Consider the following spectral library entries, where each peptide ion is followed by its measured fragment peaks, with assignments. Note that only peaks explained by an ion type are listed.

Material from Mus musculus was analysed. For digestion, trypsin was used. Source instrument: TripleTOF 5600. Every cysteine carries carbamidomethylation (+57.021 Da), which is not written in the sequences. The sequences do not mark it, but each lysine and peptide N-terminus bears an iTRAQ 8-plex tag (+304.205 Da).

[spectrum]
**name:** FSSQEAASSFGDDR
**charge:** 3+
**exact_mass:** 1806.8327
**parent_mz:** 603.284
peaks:
m/z 452.274: 100 <b1>
m/z 175.120: 95 <y1>
m/z 290.146: 82 <y2>
m/z 754.394: 64 <b4>
m/z 854.369: 45 <y8>
m/z 521.299: 44 <b2-H2O>
m/z 783.333: 38 <y7>
m/z 883.451: 38 <b5>
m/z 609.255: 35 <y5>
m/z 158.094: 31 <y1-NH3>
m/z 462.193: 31 <y4>
m/z 736.382: 27 <b4-H2O>
m/z 539.309: 26 <b2>
m/z 626.344: 25 <b3>
m/z 696.286: 23 <y6>
m/z 954.495: 22 <b6>
m/z 925.408: 19 <y9>
m/z 855.451: 17 <a5>
m/z 608.346: 17 <b3-H2O>
m/z 445.169: 17 <y4-NH3>
Probability correct: 99%

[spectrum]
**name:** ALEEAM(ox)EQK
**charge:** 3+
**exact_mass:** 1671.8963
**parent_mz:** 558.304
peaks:
m/z 376.248: 100 <b1>
m/z 451.316: 69 <y1>
m/z 747.420: 62 <b4>
m/z 618.374: 57 <b3>
m/z 489.332: 53 <b2>
m/z 818.454: 31 <b5>
m/z 708.424: 22 <y3>
m/z 579.379: 21 <y2>
m/z 590.378: 12 <a3>
Probability correct: 99%

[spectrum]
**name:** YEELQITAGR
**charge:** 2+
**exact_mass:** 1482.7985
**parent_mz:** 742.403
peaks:
m/z 1483.797: 100 <prec>
m/z 1016.544: 19 <y9>
m/z 887.491: 10 <y8>
m/z 468.272: 8 <b1>
m/z 726.354: 7 <b3>
m/z 758.444: 6 <y7>
m/z 597.312: 6 <b2>
m/z 175.119: 6 <y1>
m/z 967.496: 6 <b5>
m/z 404.226: 5 <y4>
m/z 645.368: 5 <y6>
m/z 517.311: 4 <y5>
m/z 440.277: 4 <a1>
m/z 305.212: 3 <whole tag>
m/z 303.180: 3 <y3>
m/z 1080.569: 2 <b6>
m/z 387.203: 2 <y4-NH3>
m/z 136.075: 2 <Imm-Y>
m/z 839.458: 2 <b4>
m/z 215.114: 2 <y2-NH3>
Probability correct: 99%

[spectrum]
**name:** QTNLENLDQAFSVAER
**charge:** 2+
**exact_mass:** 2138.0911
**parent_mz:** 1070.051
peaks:
m/z 907.465: 100 <y8>
m/z 433.269: 64 <b1>
m/z 1232.638: 43 <b8>
m/z 1061.543: 43 <prec-NH3^2+>
m/z 1249.624: 41 <y11>
m/z 1378.661: 37 <y12>
m/z 648.360: 31 <b3>
m/z 1022.494: 24 <y9>
m/z 175.120: 22 <y1>
m/z 1004.525: 18 <b6>
m/z 708.367: 18 <y6>
m/z 534.320: 17 <b2>
m/z 890.492: 17 <b5>
m/z 1491.759: 16 <y13>
m/z 761.448: 16 <b4>
m/z 561.301: 15 <y5>
m/z 375.203: 15 <y3>
m/z 1061.037: 15 <prec-H2O^2+>
m/z 779.409: 14 <y7>
m/z 889.449: 14 <y8-H2O>
m/z 1135.574: 13 <y10>
m/z 305.211: 10 <whole tag>
m/z 405.275: 10 <a1>
m/z 1117.605: 9 <b7>
m/z 1360.663: 7 <y12-H2O>
m/z 474.265: 7 <y4>
m/z 1360.704: 7 <b9>
m/z 516.309: 6 <b2-H2O>
m/z 358.175: 6 <y3-NH3>
m/z 304.165: 6 <y2>
m/z 1431.746: 5 <b10>
m/z 1215.621: 5 <b8-NH3>
Probability correct: 99%